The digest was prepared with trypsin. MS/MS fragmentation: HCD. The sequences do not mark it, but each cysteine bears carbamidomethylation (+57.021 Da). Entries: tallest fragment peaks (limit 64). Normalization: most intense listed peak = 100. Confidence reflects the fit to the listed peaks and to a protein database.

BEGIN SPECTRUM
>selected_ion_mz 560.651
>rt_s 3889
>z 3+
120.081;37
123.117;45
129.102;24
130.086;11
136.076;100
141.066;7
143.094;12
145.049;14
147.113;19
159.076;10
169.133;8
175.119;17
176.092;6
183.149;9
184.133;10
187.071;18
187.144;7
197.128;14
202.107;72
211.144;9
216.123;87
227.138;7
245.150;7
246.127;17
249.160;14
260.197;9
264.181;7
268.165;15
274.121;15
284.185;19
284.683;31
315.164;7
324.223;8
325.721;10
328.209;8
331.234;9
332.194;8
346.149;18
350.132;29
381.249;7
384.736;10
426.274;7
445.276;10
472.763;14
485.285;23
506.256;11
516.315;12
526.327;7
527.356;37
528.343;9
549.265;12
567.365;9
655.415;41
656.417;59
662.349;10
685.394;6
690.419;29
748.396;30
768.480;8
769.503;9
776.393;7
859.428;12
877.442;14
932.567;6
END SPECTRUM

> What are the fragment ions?
147.113	y1 +K
260.197	y2 +I
331.234	y3 +A
527.356	y5 +PV
264.181	y5²⁺
690.419	y6 +Y
549.265	b5
662.349	b6 +I
776.393	b8 +GG
877.442	b9 +T
129.102	y1-H2O
130.086	y1-NH3
859.428	b9-H2O
748.396	a8
268.165	int PVA
381.249	int PVAI
120.081	immonium F
136.076	immonium Y

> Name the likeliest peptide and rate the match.
KGSFEIGGTIYPVAIK (confident, 99%)
Probable second peptide in the scan: GEYLPLLQGK (2+, m/z 559.32): b2 187.071, y3 332.194, b3 350.132, y4 445.276, y6 655.415